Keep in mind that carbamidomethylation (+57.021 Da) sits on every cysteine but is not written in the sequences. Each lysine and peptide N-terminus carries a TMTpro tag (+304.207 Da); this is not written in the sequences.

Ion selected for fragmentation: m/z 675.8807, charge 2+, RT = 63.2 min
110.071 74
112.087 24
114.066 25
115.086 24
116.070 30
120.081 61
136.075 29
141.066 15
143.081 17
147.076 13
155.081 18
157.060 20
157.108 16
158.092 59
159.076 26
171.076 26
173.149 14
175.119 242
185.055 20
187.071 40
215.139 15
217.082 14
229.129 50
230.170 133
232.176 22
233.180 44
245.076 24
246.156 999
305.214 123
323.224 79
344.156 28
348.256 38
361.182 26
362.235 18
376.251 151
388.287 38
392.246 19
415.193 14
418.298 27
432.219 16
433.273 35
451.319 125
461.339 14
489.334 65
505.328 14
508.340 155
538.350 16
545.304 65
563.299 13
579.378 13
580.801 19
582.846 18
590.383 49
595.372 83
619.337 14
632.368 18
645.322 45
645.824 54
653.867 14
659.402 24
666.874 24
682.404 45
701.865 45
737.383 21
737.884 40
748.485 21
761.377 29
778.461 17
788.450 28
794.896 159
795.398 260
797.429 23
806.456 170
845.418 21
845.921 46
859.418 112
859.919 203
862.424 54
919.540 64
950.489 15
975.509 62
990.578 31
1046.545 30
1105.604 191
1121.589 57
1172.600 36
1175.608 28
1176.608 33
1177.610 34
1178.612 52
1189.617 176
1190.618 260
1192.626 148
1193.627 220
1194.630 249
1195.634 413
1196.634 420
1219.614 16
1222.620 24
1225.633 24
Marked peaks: y1+ 175.119 | y2+ 246.156 | y3+ 361.182 | y4+ 432.219 | y5+ 545.304 | y7+ 761.377 | y8+ 862.424 | y9+ 975.509 | b1+ 376.251 | b2+ 489.334 | b3+ 590.383 | b5+ 806.456 | b6+ 919.540 | b7+ 990.578 | b8+ 1105.604 | y1-H2O+ 157.108 | y1-NH3+ 158.092 | y2-NH3+ 229.129 | y3-NH3+ 344.156 | y4-NH3+ 415.193 | b4-H2O+ 659.402 | b5-H2O+ 788.450 | a1+ 348.256 | a2+ 461.339 | a5+ 778.461 | parent-H2O++ 666.874 | immonium R-NH3 112.087 | cleaved tag 305.214
Candidate peptides:
1. ALTSELAN(+0.98)AR: 0.99
PTMs: deamidation on N8; Formula: C51[13C]7H100N14[15N]2O20; Theoretical neutral mass: 1349.7475 Da; Precursor mass error: -0.5 ppm; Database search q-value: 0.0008; Protein: Moesin (MSN, P26038); Protein positions: 524-533; Measured neutral mass: 1349.747 Da; Order not fixed by the main ion series: S4-E5

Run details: Organism: Homo sapiens. enzyme=trypsin. Setup: Orbitrap Exploris 480, HCD.